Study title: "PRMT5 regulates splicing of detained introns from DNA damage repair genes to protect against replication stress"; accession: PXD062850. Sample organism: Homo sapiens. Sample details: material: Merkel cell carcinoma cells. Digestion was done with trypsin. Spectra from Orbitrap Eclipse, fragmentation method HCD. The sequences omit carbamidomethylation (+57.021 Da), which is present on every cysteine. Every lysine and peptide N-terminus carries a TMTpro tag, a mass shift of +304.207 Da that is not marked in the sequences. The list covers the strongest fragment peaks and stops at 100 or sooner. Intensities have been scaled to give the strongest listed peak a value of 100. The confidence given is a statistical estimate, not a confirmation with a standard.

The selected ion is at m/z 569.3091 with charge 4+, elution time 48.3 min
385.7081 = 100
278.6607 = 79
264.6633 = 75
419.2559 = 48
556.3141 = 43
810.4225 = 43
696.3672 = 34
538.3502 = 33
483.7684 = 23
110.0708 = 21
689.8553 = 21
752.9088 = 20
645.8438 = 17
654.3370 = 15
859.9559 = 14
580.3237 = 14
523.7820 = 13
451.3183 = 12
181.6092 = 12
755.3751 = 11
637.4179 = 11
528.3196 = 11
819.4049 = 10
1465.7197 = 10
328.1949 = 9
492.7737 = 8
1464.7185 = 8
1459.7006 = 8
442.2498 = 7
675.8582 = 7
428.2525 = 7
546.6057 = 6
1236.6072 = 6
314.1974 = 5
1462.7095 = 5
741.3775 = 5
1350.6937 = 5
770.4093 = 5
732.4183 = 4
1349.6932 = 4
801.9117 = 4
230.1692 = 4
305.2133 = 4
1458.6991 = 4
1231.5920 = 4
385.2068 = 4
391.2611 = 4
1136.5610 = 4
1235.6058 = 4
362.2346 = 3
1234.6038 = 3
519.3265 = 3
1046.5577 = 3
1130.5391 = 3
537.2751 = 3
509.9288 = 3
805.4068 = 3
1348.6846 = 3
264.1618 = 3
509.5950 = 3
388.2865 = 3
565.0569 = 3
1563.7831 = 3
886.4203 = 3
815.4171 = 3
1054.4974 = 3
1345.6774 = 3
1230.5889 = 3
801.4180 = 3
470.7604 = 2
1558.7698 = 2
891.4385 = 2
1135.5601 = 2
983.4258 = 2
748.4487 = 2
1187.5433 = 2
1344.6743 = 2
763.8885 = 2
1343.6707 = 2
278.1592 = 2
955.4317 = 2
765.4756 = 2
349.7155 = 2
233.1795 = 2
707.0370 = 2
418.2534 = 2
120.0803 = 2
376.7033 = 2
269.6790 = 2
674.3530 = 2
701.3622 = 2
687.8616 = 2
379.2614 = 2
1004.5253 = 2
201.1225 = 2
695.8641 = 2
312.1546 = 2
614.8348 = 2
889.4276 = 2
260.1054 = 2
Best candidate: no confident match
Observed mass: 2273.207 Da